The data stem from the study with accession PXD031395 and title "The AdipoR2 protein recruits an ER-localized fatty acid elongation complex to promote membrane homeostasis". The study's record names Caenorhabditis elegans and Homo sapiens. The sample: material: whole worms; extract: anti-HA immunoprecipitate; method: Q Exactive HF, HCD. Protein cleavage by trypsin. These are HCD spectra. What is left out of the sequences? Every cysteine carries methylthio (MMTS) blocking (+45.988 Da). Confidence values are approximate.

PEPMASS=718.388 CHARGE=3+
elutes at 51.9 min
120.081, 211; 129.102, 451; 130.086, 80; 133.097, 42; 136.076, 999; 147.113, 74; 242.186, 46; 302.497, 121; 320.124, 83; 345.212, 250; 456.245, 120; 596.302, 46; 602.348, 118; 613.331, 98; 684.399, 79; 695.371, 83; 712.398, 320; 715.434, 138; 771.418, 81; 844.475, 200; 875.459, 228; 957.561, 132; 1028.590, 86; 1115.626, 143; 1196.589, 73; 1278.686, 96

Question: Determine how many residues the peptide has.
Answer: 19 residues.

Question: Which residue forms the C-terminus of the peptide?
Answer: Lysine (K)

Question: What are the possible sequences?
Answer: KLEAGNVYYSALEIKEPTK
P(correct): 0.99
Not ruled out: none

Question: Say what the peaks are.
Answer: 136.076: Y immonium, 129.102: y1-H2O, 712.398: b7, 345.212: y3, 875.459: b8, 844.475: y7, 1115.626: y10, 715.434: y6, 957.561: y8, 456.245: y4-H2O, 602.348: y5, 613.331: b6, 1278.686: y11, 1028.590: y9, 695.371: b7-NH3, 130.086: y1-NH3, 684.399: a7, 147.113: y1, 1196.589: b11, 242.186: b2, 596.302: b6-NH3

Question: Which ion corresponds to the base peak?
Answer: The peak at m/z 136.076 is Y immonium: the immonium ion of tyrosine.

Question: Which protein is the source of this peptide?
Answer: Disorganized muscle protein 1 (dim-1, Q18066, Caenorhabditis elegans), residues 478 to 496.

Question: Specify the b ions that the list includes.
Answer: b2, b6, b7, b8 and b11.

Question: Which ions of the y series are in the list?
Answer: y1, y3, y5, y6, y7, y8, y9, y10 and y11.